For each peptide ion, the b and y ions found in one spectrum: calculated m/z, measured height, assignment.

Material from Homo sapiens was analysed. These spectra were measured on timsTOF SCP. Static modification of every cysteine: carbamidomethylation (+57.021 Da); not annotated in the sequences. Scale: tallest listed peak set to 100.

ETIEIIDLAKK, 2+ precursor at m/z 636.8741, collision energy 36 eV
473.224 = 100 (b(4)+)
687.440 = 78 (y(6)+)
574.356 = 77 (y(5)+)
929.567 = 64 (y(8)+)
800.524 = 35 (y(7)+)
459.329 = 16 (y(4)+)

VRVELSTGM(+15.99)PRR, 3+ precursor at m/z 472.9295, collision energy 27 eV
467.250 = 100 (y(8)++)
581.306 = 87 (y(10)++)
214.640 = 82 (y(3)++)
256.177 = 82 (b(2)+)
342.706 = 80 (b(6)++)
621.835 = 71 (b(11)++)
484.288 = 70 (b(4)+)
393.229 = 66 (b(7)++)
428.273 = 65 (y(3)+)
684.404 = 64 (b(6)+)
367.192 = 57 (y(6)++)
820.409 = 54 (y(7)+)
785.452 = 44 (b(7)+)
597.372 = 39 (b(5)+)
632.330 = 36 (y(5)+)
355.245 = 29 (b(3)+)
842.473 = 25 (b(8)+)

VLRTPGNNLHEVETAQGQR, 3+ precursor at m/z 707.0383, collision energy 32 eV
426.738 = 100 (b(8)++)
577.781 = 100 (y(10)++)
483.280 = 81 (b(9)++)
665.865 = 76 (b(12)++)
616.331 = 70 (b(11)++)
730.386 = 69 (b(13)++)
213.160 = 65 (b(2)+)
551.809 = 62 (b(10)++)
875.927 = 61 (y(16)++)
691.345 = 60 (y(12)++)
965.553 = 60 (b(9)+)
634.323 = 54 (y(11)++)
559.295 = 49 (y(5)+)
852.469 = 48 (b(8)+)
1017.496 = 46 (y(9)+)
789.385 = 45 (y(7)+)
660.342 = 44 (y(6)+)
360.199 = 40 (y(3)+)
738.426 = 30 (b(7)+)
888.453 = 27 (y(8)+)
488.258 = 14 (y(4)+)

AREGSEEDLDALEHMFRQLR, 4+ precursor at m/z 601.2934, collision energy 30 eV
551.736 = 100 (b(10)++)
494.269 = 84 (y(7)++)
822.420 = 76 (y(13)++)
764.906 = 75 (y(12)++)
558.790 = 74 (y(8)++)
630.284 = 72 (b(6)+)
759.327 = 71 (b(7)+)
874.354 = 71 (b(8)+)
437.680 = 70 (b(8)++)
587.255 = 64 (b(11)++)
650.851 = 59 (y(10)++)
414.210 = 49 (b(4)+)
886.941 = 48 (y(14)++)
708.364 = 44 (y(11)++)
1173.502 = 43 (b(11)+)
494.223 = 37 (b(9)++)
501.242 = 37 (b(5)+)

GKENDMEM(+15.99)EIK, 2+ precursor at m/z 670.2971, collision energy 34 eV
315.166 = 100 (b(3)+)
429.209 = 91 (b(4)+)
1154.470 = 65 (y(9)+)
536.275 = 63 (y(4)+)
675.277 = 42 (b(6)+)
796.358 = 41 (y(6)+)
544.236 = 35 (b(5)+)
665.317 = 14 (y(5)+)

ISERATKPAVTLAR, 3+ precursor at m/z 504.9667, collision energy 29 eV
364.227 = 100 (y(7)++)
442.253 = 81 (b(8)++)
630.393 = 62 (y(6)+)
460.288 = 62 (y(4)+)
727.446 = 57 (y(7)+)
786.447 = 52 (b(7)+)
559.356 = 38 (y(5)+)

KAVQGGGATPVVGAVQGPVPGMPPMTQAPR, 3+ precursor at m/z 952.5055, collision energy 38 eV
597.336 = 100 (b(14)++)
591.792 = 87 (y(11)++)
770.416 = 51 (b(9)+)
897.461 = 47 (y(8)+)
710.899 = 46 (b(16)++)
718.363 = 43 (y(14)++)
837.470 = 42 (b(19)++)
689.852 = 41 (y(13)++)
272.172 = 39 (y(2)+)
646.870 = 39 (b(15)++)
895.956 = 37 (y(18)++)
1065.605 = 37 (b(12)+)
343.209 = 34 (y(3)+)
299.208 = 31 (b(3)+)
449.234 = 30 (y(8)++)
484.288 = 30 (b(5)+)
1077.080 = 27 (b(24)++)
598.331 = 25 (b(7)+)
782.392 = 25 (y(15)++)
514.754 = 25 (y(9)++)
739.410 = 24 (b(17)++)
1043.550 = 24 (y(21)++)
800.408 = 23 (y(7)+)
572.315 = 22 (y(5)+)
980.028 = 22 (b(22)++)
831.926 = 21 (y(16)++)
1085.523 = 21 (y(10)+)
669.368 = 21 (b(8)+)
914.507 = 21 (b(21)++)
787.936 = 19 (b(18)++)
471.267 = 18 (y(4)+)
1435.719 = 17 (y(14)+)
541.309 = 17 (b(6)+)
1182.576 = 17 (y(11)+)
1028.502 = 15 (y(9)+)
1420.791 = 15 (b(16)+)
427.266 = 15 (b(4)+)
561.817 = 15 (b(13)++)
1292.732 = 11 (b(15)+)
966.537 = 11 (b(11)+)
1378.697 = 11 (y(13)+)

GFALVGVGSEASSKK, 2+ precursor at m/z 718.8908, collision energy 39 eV
793.405 = 100 (y(8)+)
276.134 = 69 (b(3)+)
389.218 = 56 (b(4)+)
949.495 = 43 (y(10)+)
788.430 = 31 (b(9)+)
649.352 = 28 (y(6)+)
362.240 = 26 (y(3)+)
488.287 = 23 (b(5)+)
736.384 = 23 (y(7)+)
701.398 = 21 (b(8)+)
1161.647 = 21 (y(12)+)
545.308 = 20 (b(6)+)
892.473 = 19 (y(9)+)
644.377 = 18 (b(7)+)
205.097 = 17 (b(2)+)
449.272 = 16 (y(4)+)
1048.563 = 15 (y(11)+)
520.309 = 15 (y(5)+)
1075.542 = 14 (b(12)+)

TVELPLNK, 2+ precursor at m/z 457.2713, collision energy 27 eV
261.156 = 100 (y(2)+)
471.293 = 97 (y(4)+)
713.419 = 77 (y(6)+)
584.377 = 70 (y(5)+)
374.240 = 67 (y(3)+)
330.166 = 62 (b(3)+)

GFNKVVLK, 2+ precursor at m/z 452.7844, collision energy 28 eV
319.140 = 100 (b(3)+)
546.303 = 94 (b(5)+)
260.197 = 81 (y(2)+)
447.235 = 81 (b(4)+)
645.372 = 58 (b(6)+)
359.265 = 43 (y(3)+)
758.456 = 32 (b(7)+)
458.334 = 27 (y(4)+)

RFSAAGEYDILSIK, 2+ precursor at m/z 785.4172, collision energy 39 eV
347.229 = 100 (y(3)+)
1110.521 = 82 (b(10)+)
590.305 = 81 (b(6)+)
304.177 = 75 (b(2)+)
533.283 = 73 (b(5)+)
997.437 = 59 (b(9)+)
460.313 = 59 (y(4)+)
573.397 = 46 (y(5)+)
1310.638 = 29 (b(12)+)
1223.605 = 23 (b(11)+)
719.347 = 15 (b(7)+)

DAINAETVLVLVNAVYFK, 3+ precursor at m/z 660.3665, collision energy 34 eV
840.461 = 100 (y(7)+)
420.734 = 62 (y(7)++)
556.313 = 57 (y(4)+)
627.350 = 56 (y(5)+)
300.155 = 55 (b(3)+)
840.472 = 55 (y(15)++)
741.393 = 47 (y(6)+)
927.478 = 39 (b(9)+)
1052.614 = 39 (y(9)+)
457.245 = 38 (y(3)+)
1026.547 = 35 (b(10)+)
614.278 = 32 (b(6)+)
814.394 = 32 (b(8)+)
953.545 = 29 (y(8)+)
294.181 = 23 (y(2)+)
715.326 = 21 (b(7)+)
485.235 = 6 (b(5)+)

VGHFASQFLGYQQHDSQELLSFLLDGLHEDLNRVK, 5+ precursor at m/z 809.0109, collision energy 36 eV
834.957 = 100 (y(14)++)
858.400 = 97 (b(15)++)
704.881 = 78 (y(12)++)
878.473 = 75 (y(15)++)
364.180 = 68 (b(7)++)
437.714 = 67 (b(8)++)
1030.466 = 67 (b(18)++)
562.315 = 56 (y(9)++)
901.916 = 56 (b(16)++)
522.767 = 55 (b(10)++)
1087.009 = 54 (b(19)++)
1010.538 = 50 (y(8)+)
590.825 = 49 (y(10)++)
648.339 = 48 (y(11)++)
629.409 = 47 (y(5)+)
873.479 = 47 (y(7)+)
744.436 = 47 (y(6)+)
727.352 = 40 (b(7)+)
935.015 = 39 (y(16)++)
991.557 = 37 (y(17)++)
1180.643 = 36 (y(10)+)
800.886 = 35 (b(14)++)
874.421 = 33 (b(8)+)
599.294 = 29 (b(6)+)
402.282 = 16 (y(3)+)